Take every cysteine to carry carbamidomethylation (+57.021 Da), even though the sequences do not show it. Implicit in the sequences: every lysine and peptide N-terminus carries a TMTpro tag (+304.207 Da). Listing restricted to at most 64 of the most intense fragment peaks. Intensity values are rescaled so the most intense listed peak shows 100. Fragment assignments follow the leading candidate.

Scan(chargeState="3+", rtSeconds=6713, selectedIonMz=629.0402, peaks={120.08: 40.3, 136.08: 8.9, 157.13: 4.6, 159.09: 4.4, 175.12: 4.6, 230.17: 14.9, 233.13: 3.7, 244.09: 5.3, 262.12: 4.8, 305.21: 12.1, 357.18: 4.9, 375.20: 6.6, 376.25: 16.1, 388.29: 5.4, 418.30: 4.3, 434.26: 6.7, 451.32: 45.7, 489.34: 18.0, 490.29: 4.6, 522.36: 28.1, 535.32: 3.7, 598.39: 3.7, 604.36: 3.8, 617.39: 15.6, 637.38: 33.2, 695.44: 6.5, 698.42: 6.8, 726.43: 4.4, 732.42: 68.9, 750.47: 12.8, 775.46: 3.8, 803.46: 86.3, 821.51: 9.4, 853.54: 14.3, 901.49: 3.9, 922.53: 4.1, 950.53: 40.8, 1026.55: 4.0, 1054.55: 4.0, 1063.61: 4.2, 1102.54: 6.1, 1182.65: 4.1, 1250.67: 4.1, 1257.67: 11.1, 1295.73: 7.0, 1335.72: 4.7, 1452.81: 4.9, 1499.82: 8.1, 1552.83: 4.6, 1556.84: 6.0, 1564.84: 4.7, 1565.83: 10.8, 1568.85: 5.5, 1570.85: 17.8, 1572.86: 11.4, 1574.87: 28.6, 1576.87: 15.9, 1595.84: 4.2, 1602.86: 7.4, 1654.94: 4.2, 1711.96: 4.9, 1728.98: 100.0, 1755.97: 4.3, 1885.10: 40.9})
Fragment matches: 451.32 (y1), 522.36 (y2), 637.38 (y3), 750.47 (y4), 821.51 (y5), 376.25 (b1), 489.34 (b2), 617.39 (b3), 732.42 (b4), 803.46 (b5), 950.53 (b6), 1063.61 (b7), 775.46 (a5), 922.53 (a6), 244.09 (int. QD), 357.18 (int. LQD), 120.08 (imm(F)), 305.21 (cleaved tag)
Assignment: ALQDAFLAIDAK selected as M+1 [0.90]
Formula: C74[13C]14H144N16[15N]4O24
Monoisotopic mass: 1883.1013 Da
Backbone bonds with an ion: 11 of 11
Neutral mass: 1884.099 Da (M+1 peak)
Residues the ladder does not order: none

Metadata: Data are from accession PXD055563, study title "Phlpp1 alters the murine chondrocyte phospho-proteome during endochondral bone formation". The biological source of the sample is Mus musculus. Experimental condition: material: chondrocytes; extract: total protein (unenriched); fraction: 11. Digestion: trypsin. Instrument = Orbitrap Fusion Lumos.